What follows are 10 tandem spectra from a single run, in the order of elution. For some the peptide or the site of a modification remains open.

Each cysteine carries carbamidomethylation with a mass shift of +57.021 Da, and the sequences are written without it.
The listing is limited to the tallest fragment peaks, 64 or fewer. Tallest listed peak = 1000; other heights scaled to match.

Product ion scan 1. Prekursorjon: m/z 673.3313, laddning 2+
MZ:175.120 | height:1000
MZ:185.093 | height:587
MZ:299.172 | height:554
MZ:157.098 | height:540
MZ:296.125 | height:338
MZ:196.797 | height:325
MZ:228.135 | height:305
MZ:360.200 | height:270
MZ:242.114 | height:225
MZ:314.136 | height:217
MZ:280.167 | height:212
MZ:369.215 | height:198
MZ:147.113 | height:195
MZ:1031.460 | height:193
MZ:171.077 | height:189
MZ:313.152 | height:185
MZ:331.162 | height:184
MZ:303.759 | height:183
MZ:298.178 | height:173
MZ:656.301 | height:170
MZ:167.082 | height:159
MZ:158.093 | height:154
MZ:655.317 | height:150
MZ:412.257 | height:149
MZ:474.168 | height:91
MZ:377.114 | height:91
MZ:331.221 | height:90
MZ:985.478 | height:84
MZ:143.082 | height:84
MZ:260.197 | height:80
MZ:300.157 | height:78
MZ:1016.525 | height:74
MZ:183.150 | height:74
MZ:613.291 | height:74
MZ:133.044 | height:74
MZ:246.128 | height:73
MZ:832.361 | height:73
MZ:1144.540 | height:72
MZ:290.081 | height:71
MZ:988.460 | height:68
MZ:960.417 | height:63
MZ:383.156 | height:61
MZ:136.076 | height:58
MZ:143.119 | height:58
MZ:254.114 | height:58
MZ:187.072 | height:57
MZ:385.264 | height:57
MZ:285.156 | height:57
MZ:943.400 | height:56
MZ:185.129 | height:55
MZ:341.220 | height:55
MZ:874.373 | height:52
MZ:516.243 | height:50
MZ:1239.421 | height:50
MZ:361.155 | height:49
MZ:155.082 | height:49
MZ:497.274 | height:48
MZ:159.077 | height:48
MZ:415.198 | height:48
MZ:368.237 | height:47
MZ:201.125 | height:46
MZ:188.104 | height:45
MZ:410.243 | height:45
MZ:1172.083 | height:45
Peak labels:
mz,ion
175.120,y1 +R
331.221,y2 +R
185.093,b2 +SP
298.178,b3 +L
369.215,b4 +A
497.274,b5 +Q
158.093,y1-NH3
832.361,y6-NH3
960.417,y7-NH3
1031.460,y8-NH3
1144.540,y9-NH3
167.082,b2-H2O
280.167,b3-H2O
157.098,a2
341.220,a4
410.243,internal-PLAQ
415.198,internal-EER
Best candidate: SPLAQMEEERR
Confidence in the match: 90%

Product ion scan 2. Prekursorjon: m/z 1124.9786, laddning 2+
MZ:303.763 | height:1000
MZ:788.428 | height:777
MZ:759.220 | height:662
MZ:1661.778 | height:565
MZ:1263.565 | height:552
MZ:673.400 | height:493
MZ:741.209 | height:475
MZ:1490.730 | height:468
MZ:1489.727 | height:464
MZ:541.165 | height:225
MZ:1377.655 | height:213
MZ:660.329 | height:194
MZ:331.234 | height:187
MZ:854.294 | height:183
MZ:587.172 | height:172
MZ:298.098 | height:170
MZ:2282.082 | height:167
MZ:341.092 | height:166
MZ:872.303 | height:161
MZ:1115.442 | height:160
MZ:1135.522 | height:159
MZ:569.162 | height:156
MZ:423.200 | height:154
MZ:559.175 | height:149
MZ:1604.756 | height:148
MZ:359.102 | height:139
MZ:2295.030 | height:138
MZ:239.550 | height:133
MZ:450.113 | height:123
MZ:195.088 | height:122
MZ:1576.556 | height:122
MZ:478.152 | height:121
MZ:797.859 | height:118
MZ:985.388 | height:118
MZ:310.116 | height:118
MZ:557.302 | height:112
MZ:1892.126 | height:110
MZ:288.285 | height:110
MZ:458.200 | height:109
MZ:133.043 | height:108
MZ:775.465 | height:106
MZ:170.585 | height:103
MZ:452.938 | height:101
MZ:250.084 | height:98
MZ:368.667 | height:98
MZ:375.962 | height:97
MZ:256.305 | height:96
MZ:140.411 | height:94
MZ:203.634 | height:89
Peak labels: none
Best candidate: no confident match
Some peaks fit a peptide that may have been co-isolated: ECCHGDLLECADDRADLAK [z=2] - y3 331.234, b3 450.113, b4 587.172, y6 673.400, b6 759.220, y7 788.428, b7 872.303, b8 985.388, y11 1263.565, y13 1489.727, y14 1604.756, y15 1661.778

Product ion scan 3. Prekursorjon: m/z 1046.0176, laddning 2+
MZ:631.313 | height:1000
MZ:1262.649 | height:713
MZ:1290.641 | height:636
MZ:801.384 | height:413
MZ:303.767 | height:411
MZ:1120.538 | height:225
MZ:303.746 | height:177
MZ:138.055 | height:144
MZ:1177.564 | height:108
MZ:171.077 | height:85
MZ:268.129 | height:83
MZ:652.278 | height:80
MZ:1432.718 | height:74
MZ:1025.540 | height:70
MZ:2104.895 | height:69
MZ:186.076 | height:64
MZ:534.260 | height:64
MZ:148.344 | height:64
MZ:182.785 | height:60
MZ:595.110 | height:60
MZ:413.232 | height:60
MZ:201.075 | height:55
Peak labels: none
Best candidate: not identified

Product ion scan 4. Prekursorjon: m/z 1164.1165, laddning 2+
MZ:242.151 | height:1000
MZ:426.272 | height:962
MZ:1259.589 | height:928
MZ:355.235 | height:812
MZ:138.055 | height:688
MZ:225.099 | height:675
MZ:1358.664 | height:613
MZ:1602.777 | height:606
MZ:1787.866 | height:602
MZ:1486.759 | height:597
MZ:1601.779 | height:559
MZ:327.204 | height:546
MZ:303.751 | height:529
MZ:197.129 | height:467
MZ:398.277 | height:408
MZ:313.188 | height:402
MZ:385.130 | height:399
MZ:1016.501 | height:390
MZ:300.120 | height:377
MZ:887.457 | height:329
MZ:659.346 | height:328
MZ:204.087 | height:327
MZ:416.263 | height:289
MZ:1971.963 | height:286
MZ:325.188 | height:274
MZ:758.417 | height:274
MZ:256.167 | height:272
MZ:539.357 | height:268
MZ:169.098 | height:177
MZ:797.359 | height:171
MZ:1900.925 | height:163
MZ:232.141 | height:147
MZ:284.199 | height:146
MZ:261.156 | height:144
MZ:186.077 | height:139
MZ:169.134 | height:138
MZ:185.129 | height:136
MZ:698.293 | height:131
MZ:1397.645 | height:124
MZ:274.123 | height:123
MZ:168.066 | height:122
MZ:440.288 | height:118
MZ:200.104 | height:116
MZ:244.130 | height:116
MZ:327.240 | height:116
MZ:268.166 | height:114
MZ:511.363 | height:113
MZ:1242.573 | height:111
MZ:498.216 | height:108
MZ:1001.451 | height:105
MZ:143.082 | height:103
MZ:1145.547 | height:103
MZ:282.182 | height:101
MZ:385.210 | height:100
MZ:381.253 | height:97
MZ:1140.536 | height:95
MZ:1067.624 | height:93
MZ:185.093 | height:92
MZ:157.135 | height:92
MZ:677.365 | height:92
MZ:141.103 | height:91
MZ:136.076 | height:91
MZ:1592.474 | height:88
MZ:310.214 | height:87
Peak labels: none
Best candidate: no reliable match

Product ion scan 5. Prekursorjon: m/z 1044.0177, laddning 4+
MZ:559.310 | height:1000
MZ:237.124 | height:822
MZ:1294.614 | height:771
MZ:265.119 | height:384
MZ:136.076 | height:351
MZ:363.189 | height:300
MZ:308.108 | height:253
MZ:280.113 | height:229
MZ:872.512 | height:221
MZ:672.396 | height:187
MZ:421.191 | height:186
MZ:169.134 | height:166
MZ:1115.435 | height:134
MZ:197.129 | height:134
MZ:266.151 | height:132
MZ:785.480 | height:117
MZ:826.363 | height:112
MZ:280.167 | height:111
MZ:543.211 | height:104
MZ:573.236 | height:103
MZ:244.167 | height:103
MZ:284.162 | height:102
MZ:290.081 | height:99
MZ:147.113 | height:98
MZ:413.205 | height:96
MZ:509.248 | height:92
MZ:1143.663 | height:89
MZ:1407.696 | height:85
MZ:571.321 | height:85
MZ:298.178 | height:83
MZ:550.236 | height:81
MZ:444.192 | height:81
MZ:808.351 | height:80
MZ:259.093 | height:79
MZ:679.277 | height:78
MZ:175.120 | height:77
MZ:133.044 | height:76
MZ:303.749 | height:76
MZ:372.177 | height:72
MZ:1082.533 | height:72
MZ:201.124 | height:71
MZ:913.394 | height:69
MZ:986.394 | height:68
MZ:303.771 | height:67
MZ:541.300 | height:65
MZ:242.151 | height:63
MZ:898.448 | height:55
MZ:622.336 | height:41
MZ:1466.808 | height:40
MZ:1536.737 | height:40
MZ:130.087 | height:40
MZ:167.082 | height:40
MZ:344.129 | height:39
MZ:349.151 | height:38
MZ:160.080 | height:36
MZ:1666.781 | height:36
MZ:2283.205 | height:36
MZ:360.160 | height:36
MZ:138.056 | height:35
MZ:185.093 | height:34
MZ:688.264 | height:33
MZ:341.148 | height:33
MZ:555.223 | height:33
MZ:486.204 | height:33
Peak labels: none
Best candidate: unassigned
Some peaks fit a peptide that may have been co-isolated: CFIEEIPDETMVIGNYR [z=2] - y1 175.120, b2 308.108, b3 421.191, y4 509.248, b4 550.236, b5 679.277, y9 1082.533, y11 1294.614, y12 1407.696, y13 1536.737

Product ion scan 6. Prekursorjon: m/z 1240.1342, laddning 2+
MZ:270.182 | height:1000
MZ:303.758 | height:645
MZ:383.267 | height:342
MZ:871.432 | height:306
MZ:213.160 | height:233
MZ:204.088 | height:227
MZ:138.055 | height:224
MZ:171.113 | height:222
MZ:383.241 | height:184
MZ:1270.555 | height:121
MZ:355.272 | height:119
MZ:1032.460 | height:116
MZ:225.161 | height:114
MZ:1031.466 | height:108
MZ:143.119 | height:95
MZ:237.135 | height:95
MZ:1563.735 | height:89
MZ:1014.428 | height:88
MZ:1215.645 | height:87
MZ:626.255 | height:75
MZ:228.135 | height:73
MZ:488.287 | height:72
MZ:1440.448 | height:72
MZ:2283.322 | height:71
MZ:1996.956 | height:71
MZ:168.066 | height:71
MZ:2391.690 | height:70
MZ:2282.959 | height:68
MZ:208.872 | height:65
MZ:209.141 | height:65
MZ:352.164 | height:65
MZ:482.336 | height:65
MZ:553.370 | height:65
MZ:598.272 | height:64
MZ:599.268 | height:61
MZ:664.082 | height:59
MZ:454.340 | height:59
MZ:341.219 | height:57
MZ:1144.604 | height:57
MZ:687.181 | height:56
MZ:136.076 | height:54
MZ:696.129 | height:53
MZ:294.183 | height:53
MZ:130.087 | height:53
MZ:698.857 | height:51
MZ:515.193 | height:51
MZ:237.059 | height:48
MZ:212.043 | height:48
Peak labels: none
Best candidate: unidentified

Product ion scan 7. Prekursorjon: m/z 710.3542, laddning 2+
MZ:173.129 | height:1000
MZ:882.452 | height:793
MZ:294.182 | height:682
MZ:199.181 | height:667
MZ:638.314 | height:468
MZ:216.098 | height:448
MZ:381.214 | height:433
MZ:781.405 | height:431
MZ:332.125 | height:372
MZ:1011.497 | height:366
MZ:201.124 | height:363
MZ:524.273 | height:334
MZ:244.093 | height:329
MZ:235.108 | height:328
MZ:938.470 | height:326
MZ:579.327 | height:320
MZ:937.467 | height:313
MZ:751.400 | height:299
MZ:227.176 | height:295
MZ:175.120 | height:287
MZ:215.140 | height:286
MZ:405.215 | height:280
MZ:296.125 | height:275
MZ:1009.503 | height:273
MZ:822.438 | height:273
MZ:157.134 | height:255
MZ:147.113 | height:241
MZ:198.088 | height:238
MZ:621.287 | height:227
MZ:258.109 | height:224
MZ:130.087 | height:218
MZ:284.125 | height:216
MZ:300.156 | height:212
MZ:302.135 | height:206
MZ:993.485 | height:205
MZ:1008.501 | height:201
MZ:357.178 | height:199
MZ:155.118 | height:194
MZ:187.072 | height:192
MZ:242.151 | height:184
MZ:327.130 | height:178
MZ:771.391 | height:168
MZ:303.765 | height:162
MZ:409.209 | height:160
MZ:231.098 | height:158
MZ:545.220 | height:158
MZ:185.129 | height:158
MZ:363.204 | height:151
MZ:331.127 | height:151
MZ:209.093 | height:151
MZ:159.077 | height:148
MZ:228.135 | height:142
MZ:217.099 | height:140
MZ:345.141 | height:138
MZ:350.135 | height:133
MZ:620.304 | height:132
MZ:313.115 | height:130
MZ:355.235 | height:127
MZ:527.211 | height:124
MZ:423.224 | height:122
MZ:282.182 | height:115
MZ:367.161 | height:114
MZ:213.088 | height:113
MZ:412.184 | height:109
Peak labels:
mz,ion
175.120,y1 +R
579.327,y5
781.405,y7 +AM
882.452,y8 +T
1011.497,y9 +E
209.093,b2 +[Gln->pyro-Glu]-QP
296.125,b3 +S
409.209,b4 +L
993.485,y9-H2O
621.287,b6-H2O
381.214,a4
Best candidate: [Gln->pyro-Glu]-QPSLETAMSFVAR
Confidence in the match: 99%

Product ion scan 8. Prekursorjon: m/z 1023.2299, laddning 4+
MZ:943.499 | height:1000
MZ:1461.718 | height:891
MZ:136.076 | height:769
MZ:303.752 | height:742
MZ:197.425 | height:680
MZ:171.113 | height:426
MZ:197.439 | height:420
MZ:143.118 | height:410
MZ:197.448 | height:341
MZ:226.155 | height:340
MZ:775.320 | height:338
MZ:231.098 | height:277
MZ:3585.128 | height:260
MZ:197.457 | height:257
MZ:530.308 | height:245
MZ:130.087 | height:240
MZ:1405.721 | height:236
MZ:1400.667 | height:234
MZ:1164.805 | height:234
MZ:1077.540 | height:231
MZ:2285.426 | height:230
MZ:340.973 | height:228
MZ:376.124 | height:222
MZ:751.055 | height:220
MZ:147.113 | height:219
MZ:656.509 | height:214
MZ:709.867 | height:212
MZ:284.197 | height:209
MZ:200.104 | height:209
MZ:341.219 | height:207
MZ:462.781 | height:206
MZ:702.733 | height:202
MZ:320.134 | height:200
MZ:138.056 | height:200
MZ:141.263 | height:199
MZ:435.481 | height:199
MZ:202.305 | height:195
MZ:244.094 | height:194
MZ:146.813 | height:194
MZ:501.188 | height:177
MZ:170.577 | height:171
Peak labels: none
Best candidate: unknown

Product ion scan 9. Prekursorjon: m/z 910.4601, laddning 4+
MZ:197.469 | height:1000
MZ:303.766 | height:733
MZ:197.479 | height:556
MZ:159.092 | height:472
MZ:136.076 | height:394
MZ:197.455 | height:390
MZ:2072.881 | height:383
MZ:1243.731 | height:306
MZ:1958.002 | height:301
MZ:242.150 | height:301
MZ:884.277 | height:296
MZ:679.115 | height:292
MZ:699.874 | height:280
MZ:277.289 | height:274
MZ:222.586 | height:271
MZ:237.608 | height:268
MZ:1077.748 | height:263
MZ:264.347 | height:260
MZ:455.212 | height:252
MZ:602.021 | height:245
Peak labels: none
Best candidate: unassigned

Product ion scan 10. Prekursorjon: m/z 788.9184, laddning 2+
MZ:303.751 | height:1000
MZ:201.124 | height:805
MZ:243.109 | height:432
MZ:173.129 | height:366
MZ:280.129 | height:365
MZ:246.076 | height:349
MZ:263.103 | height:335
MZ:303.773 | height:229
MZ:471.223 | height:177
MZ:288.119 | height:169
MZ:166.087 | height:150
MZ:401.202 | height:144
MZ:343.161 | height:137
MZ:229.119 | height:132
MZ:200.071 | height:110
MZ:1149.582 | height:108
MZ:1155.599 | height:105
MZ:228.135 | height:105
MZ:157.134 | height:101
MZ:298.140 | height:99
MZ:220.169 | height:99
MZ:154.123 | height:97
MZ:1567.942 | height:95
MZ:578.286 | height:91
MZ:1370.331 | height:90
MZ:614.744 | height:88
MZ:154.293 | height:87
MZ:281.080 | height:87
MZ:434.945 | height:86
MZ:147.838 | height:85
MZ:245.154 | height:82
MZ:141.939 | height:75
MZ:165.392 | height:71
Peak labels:
mz,ion
166.087,y1 +F
280.129,y2 +N
229.119,b2 +DI
343.161,b3 +N
471.223,b4 +Q
263.103,y2-NH3
201.124,a2
288.119,internal-SEA
401.202,internal-LSEA
Best candidate: DINQLSEALLSLNF
Confidence in the match: 90%

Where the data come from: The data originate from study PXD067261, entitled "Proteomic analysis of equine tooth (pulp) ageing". Taxonomy: Equus caballus. Label-free proteomics of horse cheek tooth dental pulp to characterise protein changes with ageing and dental disease. Teeth came from mature adult, old healthy and diseased (apical infection) horses, with old healthy teeth as age-matched controls for disease. Recorded for this sample: material: dental pulp of cheek tooth; extract: guanidine hydrochloride extract. The digest was prepared with trypsin. Data acquired on Q Exactive HF.